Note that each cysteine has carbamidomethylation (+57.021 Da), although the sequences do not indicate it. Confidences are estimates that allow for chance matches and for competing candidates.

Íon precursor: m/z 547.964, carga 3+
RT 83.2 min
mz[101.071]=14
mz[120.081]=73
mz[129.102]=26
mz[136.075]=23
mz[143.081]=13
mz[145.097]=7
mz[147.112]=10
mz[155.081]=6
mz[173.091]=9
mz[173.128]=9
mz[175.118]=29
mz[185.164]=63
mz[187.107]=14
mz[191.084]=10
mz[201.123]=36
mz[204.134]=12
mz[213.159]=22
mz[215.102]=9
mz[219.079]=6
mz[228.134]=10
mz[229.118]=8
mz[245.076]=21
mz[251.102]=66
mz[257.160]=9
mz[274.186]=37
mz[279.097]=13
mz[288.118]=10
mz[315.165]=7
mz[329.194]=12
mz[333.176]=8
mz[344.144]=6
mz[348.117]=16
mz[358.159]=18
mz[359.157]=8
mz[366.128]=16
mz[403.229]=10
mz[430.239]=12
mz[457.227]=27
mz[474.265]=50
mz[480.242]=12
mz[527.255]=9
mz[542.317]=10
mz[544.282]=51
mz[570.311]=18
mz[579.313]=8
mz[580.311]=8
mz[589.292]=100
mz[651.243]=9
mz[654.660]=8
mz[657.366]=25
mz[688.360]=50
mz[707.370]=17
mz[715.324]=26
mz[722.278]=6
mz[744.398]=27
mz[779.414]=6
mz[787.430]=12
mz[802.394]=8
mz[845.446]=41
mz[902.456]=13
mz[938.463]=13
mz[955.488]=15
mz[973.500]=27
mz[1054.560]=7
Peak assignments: Q immonium 101.071 | y1 175.118 | a2 185.164 | b2 213.159 | int. SIN 315.165 | y3 329.194 | int. VED 344.144 | int. EDI 358.159 | y4 430.239 | b4 457.227 | y5-NH3 527.255 | a5 542.317 | y5 544.282 | b5 570.311 | y6 657.366 | y7 744.398 | y8 845.446 | y9-H2O 955.488 | y9 973.500 | y10-H2O 1054.560
What it could be: {"LVEDIVQTSINTGPR": 0.99}
Molecular formula: C70H120N20O25
Theoretical neutral mass: 1640.8733 Da
Intensity explained: 34%
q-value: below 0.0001
Stretches of unproven order: L1-V2, E3-D4, G13-P14
Further peaks fit a co-eluting peptide: DYSMATADVVDAEVR, charge 3, m/z 547.92; its peaks: y2 274.186 | b2 279.097 | b3 366.128 | y3 403.229 | y4 474.265 | y5 589.292 | y6 688.360 | y7 787.430 | y8 902.456

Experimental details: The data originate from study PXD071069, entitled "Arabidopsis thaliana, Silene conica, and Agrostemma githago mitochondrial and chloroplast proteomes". Conditions of this sample: organism: Arabidopsis thaliana; strain: Col-0; material: purified chloroplasts from rosette leaves; time: about 9 weeks after sowing; medium: potting mix, short day (10 h light); extract: PreOmics iST lysis, S-trap tryptic digest. Proteins were subjected to digestion with trypsin. MS/MS on Q Exactive HF, fragmentation by HCD.